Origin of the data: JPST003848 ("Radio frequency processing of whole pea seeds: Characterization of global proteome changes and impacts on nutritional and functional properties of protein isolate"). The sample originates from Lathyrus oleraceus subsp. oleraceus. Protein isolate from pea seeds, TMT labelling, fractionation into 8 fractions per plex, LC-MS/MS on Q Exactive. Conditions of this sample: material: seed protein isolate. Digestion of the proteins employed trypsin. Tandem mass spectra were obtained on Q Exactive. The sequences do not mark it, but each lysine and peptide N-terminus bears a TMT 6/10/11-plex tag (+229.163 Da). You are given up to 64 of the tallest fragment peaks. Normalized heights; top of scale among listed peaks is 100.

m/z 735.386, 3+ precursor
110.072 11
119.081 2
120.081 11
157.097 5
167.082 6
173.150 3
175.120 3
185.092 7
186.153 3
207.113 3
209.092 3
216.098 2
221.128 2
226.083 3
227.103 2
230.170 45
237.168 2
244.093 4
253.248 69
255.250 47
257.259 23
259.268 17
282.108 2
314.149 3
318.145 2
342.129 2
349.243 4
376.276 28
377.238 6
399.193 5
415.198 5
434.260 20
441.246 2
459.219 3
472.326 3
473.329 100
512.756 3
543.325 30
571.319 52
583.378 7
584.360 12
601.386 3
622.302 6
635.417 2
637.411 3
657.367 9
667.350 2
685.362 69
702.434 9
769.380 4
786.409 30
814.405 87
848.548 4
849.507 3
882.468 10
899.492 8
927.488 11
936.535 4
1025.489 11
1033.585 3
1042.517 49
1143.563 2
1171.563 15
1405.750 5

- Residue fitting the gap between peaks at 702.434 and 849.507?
  The step is 147.073; phenylalanine (F) has residue mass 147.068 and matches it.

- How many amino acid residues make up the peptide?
  Residue count: 15.

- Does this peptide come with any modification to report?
  None to report.

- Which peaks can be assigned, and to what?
  110.072 imm. H
120.081 imm. F
157.097 internal PS-CO
167.082 internal PS-H2O
185.092 internal PS
209.092 internal EP-H2O
216.098 internal NE-CO
226.083 internal NE-H2O
227.103 internal EP
230.170 intact tag
237.168 y2++
244.093 internal NE
342.129 internal DEP
349.243 a1
376.276 y1
377.238 b1
399.193 b5-NH3++
434.260 b2
473.329 y2
512.756 b7-H2O++
543.325 a3
571.319 b3
583.378 y3-H2O
584.360 y3-NH3
601.386 y3
657.367 a4
667.350 b4-H2O
685.362 b4
702.434 y4
786.409 a5
814.405 b5
849.507 y5
899.492 a6
927.488 b6
936.535 y6
1025.489 b7-NH3
1033.585 y7
1042.517 b7
1143.563 a8
1171.563 b8

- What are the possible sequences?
  FGHNEIDEPSFTQPK - high

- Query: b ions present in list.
  b1, b2, b3, b4, b5, b6, b7 and b8.

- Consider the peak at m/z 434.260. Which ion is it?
  The peak at m/z 434.260 belongs to b2, i.e. the first 2 residues (FG), charge 1+.

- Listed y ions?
  y1, y2, y3, y4, y5, y6 and y7.

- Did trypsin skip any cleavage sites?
  There are none.